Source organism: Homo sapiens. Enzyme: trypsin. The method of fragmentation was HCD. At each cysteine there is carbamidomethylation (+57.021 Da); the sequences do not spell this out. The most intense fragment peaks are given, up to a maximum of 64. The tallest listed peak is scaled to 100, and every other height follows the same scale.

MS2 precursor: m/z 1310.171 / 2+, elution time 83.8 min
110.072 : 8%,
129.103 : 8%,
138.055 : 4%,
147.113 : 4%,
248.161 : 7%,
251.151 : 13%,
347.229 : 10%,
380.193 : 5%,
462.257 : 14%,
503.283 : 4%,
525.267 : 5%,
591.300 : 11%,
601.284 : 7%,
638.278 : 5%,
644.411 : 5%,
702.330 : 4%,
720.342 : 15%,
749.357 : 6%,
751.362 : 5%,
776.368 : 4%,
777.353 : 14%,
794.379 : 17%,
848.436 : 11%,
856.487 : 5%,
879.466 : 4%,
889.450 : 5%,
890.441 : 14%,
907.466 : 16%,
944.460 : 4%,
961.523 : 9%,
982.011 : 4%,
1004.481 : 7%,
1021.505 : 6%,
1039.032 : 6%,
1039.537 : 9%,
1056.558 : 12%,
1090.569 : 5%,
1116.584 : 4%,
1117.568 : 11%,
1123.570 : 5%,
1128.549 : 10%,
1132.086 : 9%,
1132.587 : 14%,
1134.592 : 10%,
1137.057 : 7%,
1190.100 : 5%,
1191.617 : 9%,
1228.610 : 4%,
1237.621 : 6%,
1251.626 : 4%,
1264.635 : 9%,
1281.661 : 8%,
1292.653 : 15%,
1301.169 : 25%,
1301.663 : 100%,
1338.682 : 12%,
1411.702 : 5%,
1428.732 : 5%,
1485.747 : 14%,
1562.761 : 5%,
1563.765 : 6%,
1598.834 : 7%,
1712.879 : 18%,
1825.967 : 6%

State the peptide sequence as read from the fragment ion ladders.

The precursor's neutral mass is 2618.327 Da, given m/z 1310.171 and charge 2+.

Here is the y series, read from the C-terminus and starting from water plus a proton (19.018):
y1 147.113: +128.095 = K
y2 248.161: +101.048 = T
y3 347.229: +99.068 = V
y4 462.257: +115.028 = D
y5 591.300: +129.043 = E
y6 720.342: +129.042 = E
y7 848.436: +128.094 = K
y8 961.523: +113.087 = L/I
y9 1090.569: +129.046 = E
y10 1191.617: +101.048 = T
y11 1338.682: +147.065 = F
y12 1485.747: +147.065 = F
y13 1598.834: +113.087 = L/I
y14 1712.879: +114.045 = N
y15 1825.967: +113.088 = L/I
End of the y ladder to MH+: 793.37 = residues left unassigned

b series | from N-terminus | start H+ (1.007):
b? 794.379: +793.372 = residues left unassigned
b? 907.466: +113.087 = L/I
b? 1021.505: +114.039 = N
b? 1134.592: +113.087 = L/I
b? 1281.661: +147.069 = F
b? 1428.732: +147.071 = F

Sequence with mass gaps: <793.372>LNLFFTELKEEDVTK. L = Leu or Ile.

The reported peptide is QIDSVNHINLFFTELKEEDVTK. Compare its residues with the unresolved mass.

- QIDSVNH: calculated 793.372, observed 793.372
Peptide mass: 2618.323 Da (calculated).

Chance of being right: 99%
Peak annotations: 147.113 -> y1 | 248.161 -> y2 | 347.229 -> y3 | 462.257 -> y4 | 591.300 -> y5 | 720.342 -> y6 | 848.436 -> y7 | 961.523 -> y8 | 1090.569 -> y9 | 1191.617 -> y10 | 1338.682 -> y11 | 1485.747 -> y12 | 1598.834 -> y13 | 1712.879 -> y14 | 1825.967 -> y15 | 982.011 -> y16^2 | 1039.032 -> y17^2 | 1132.086 -> y19^2 | 794.379 -> b7 | 907.466 -> b8 | 1021.505 -> b9 | 1134.592 -> b10 | 1281.661 -> b11 | 1428.732 -> b12 | 1137.057 -> b19^2 | 129.103 -> y1-H2O | 702.330 -> y6-H2O | 1123.570 -> y19-NH3^2 | 1237.621 -> y21-NH3^2 | 525.267 -> b5-H2O | 776.368 -> b7-H2O | 777.353 -> b7-NH3 | 889.450 -> b8-H2O | 890.441 -> b8-NH3 | 1004.481 -> b9-NH3 | 1116.584 -> b10-H2O | 1117.568 -> b10-NH3 | 1264.635 -> b11-NH3 | 1411.702 -> b12-NH3 | 1128.549 -> b19-NH3^2 | 1228.610 -> b21-NH3^2 | 879.466 -> a8 | 1301.169 -> precursor-H2O^2 | 1301.663 -> precursor-NH3^2 | 251.151 -> int HI | 110.072 -> imm. H | 1039.537 -> y17^2 M+1 | 1132.587 -> y19^2 M+1